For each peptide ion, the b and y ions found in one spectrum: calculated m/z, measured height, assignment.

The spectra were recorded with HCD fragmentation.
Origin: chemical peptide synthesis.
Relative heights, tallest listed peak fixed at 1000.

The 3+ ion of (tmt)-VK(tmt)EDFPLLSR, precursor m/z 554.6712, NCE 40
- 175.1190	350 (y1+)
- 262.1510	60 (y2+)
- 293.1896	10 (y5++)
- 329.2386	90 (b1+)
- 343.7519	40 (b2++)
- 375.2350	50 (y3+)
- 408.2732	70 (b3++)
- 465.7867	1000 (b4++)
- 488.3191	40 (y4+)
- 539.3209	450 (b5++)
- 585.3719	170 (y5+)
- 587.8472	220 (b6++)
- 644.3893	210 (b7++)
- 667.3875	90 (y9++)
- 700.9313	30 (b8++)
- 732.4403	510 (y6+)
- 744.4473	90 (b9++)
- 847.4672	60 (y7+)
- 930.5660	40 (b4+)
- 976.5098	50 (y8+)
- 1077.6345	30 (b5+)
- 1333.7677	30 (y9+)

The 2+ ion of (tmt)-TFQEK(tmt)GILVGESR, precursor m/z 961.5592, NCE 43
- 175.1190	640 (y1+)
- 262.1510	1000 (y2+)
- 331.2179	660 (b1+)
- 391.1936	80 (y3+)
- 448.2150	260 (y4+)
- 478.2863	380 (b2+)
- 547.2834	190 (y5+)
- 575.3370	430 (b6++)
- 594.3691	90 (y9++)
- 606.3448	440 (b3+)
- 631.8791	310 (b7++)
- 660.3675	200 (y6+)
- 688.4211	210 (b8++)
- 735.3875	270 (b4+)
- 766.4661	30 (b10++)
- 773.4516	70 (y7+)
- 830.4730	230 (y8+)
- 874.5034	50 (b12++)
- 1092.6454	90 (b5+)
- 1149.6669	120 (b6+)
- 1187.7310	130 (y9+)
- 1316.7736	50 (y10+)
- 1591.9005	40 (y12+)

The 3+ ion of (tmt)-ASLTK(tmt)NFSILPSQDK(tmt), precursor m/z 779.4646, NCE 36
- 301.2073	110 (b1+)
- 376.2757	590 (y1+)
- 388.2393	80 (b2+)
- 402.2267	150 (y5++)
- 458.7687	40 (y6++)
- 480.3181	90 (b5++)
- 491.3027	120 (y2+)
- 501.3234	60 (b3+)
- 537.3396	180 (b6++)
- 602.3711	50 (b4+)
- 610.8738	260 (b7++)
- 619.3613	100 (y3+)
- 654.3898	960 (b8++)
- 706.3933	160 (y4+)
- 710.9318	690 (b9++)
- 767.4739	590 (b10++)
- 803.4460	1000 (y5+)
- 859.5163	20 (b12++)
- 868.0114	20 (y11++)
- 916.5301	230 (y6+)
- 918.5352	40 (y12++)
- 923.5456	10 (b13++)
- 959.6290	20 (b5+)
- 975.0772	10 (y13++)
- 981.0590	70 (b14++)
- 1018.5933	50 (y14++)
- 1029.6141	60 (y7+)
- 1073.6719	30 (b6+)
- 1116.6462	70 (y8+)
- 1220.7404	20 (b7+)
- 1263.7146	50 (y9+)
- 1307.7723	50 (b8+)
- 1420.8564	50 (b9+)
- 1533.9404	70 (b10+)

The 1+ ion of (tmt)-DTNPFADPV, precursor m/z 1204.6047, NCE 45
- 215.1390	180 (y2+)
- 330.1660	10 (y3+)
- 345.1971	1000 (b1+)
- 446.2448	370 (b2+)
- 560.2878	520 (b3+)
- 657.3405	130 (b4+)
- 804.4089	30 (b5+)

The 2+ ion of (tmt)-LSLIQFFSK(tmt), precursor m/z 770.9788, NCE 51
- 343.2543	590 (b1+)
- 376.2757	130 (y1+)
- 430.2863	1000 (b2+)
- 463.3078	130 (y2+)
- 543.3704	420 (b3+)
- 610.3762	70 (y3+)
- 656.4544	140 (b4+)
- 757.4446	30 (y4+)
- 784.5130	80 (b5+)

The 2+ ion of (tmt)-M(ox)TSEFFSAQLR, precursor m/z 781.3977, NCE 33
- 175.1190	1000 (y1+)
- 288.2030	120 (y2+)
- 377.2056	310 (b1+)
- 416.2616	170 (y3+)
- 487.2987	170 (y4+)
- 565.2853	70 (b3+)
- 574.3307	160 (y5+)
- 694.3279	270 (b4+)
- 721.3992	260 (y6+)
- 841.3963	230 (b5+)
- 868.4676	320 (y7+)
- 988.4647	90 (b6+)
- 997.5101	210 (y8+)
- 1075.4967	80 (b7+)
- 1084.5422	990 (y9+)
- 1185.5898	560 (y10+)
- 1274.5924	60 (b9+)
- 1387.6765	70 (b10+)

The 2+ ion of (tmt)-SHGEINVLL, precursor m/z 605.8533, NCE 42
- 132.1019	10 (y1+)
- 245.1860	50 (y2+)
- 317.2022	50 (b1+)
- 320.6662	1000 (b4++)
- 377.2083	370 (b5++)
- 434.2297	580 (b6++)
- 454.2611	150 (b2+)
- 483.7639	60 (b7++)
- 511.2826	100 (b3+)
- 640.3252	490 (b4+)
- 753.4092	100 (b5+)
- 867.4522	170 (b6+)
- 966.5206	10 (b7+)

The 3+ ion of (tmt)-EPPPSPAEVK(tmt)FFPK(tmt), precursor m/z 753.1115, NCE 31
- 359.2128	667 (b1+)
- 456.2656	56 (b2+)
- 473.3285	167 (y2+)
- 612.3995	111 (y6++)
- 620.3969	56 (y3+)
- 745.9346	111 (b10++)
- 760.9657	111 (y9++)
- 767.4653	56 (y4+)
- 819.4688	56 (b11++)
- 853.0081	222 (y11++)
- 893.0030	111 (b12++)
- 901.5345	333 (y12++)
- 950.0609	1000 (y13++)